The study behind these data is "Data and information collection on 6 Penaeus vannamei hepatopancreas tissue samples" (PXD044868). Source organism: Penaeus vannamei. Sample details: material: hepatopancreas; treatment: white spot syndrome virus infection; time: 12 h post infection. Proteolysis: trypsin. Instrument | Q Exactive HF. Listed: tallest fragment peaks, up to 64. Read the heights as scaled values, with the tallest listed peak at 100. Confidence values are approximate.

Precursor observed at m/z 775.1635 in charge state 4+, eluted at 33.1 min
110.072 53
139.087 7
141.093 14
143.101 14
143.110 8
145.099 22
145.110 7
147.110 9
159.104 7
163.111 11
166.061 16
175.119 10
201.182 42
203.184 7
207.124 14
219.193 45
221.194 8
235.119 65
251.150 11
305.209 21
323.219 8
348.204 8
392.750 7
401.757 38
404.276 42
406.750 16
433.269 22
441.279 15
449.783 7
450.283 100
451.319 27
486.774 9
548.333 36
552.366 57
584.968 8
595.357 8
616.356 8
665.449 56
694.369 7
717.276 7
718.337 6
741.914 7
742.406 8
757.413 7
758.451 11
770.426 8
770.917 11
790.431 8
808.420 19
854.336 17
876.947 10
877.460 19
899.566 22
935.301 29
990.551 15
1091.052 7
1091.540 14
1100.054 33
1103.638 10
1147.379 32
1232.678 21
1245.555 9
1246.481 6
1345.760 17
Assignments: none made
Assignment: not identified
Measured neutral mass: 3096.625 Da